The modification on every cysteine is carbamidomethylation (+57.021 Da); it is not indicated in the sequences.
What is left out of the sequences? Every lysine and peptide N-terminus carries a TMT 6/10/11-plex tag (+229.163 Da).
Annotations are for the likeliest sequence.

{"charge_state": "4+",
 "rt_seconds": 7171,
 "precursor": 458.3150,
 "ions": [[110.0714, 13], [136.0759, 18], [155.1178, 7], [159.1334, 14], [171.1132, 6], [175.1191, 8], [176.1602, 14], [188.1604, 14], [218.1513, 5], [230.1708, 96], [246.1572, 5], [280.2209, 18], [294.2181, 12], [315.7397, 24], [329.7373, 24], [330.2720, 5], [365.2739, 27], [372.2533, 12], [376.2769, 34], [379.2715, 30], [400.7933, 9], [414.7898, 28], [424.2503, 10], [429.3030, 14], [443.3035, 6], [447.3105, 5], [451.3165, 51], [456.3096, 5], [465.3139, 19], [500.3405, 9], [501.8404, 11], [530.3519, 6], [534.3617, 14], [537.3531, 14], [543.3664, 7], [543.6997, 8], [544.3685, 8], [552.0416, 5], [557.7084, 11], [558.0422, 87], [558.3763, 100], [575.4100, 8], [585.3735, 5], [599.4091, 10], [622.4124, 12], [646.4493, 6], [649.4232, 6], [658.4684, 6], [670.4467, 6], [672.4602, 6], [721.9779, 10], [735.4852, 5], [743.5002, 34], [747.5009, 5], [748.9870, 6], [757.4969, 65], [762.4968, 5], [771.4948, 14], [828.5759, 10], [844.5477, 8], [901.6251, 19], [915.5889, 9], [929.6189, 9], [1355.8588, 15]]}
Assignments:
- 376.2769: y1
- 901.6251: y4
- 451.3165: y4^2
- 501.8404: y5^2
- 622.4124: y8^2
- 294.2181: b1^2
- 658.4684: b2
- 329.7373: b2^2
- 379.2715: b3^2
- 828.5759: b4
- 414.7898: b4^2
- 929.6189: b5
- 465.3139: b5^2
- 456.3096: b5-H2O^2
- 230.1708: intact tag
Call: KAVATPAKK
Estimated probability: 99%
Mods: only the fixed ones
Chemical formula: C73[13C]16H156N16[15N]4O19
Monoisotopic mass: 1829.2274 Da
Cleavages seen: 6 of 8
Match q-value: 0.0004
Protein: Nucleolin (Ncl, P09405)
Position in protein: 88-96
Organism: Mus musculus
Precursor neutral mass: 1829.231 Da

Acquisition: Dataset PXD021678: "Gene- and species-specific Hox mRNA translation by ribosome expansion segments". Source species: Mus musculus. The study asks how a stem-loop in the 5' UTR of mouse Hoxa9 mRNA recruits ribosomes through rRNA expansion segment ES9S. RNA-protein complexes were pulled down with 4xS1m-aptamer fusion RNAs (Hoxa9 elements P3 and P4 in C3H/10T1/2 cell lysate; Hoxa9 IRES180 and an unrelated viral IRES in E11.5 embryo lysate) against an aptamer-only control, and quantified by TMT 6plex. The sample: strain: C3H/10T1/2; material: cell lysate; extract: 4xS1m aptamer RNA pulldown, RNase A eluate. Proteins were proteolysed with trypsin. Fragmentation by HCD; spectra measured on LTQ Orbitrap Elite.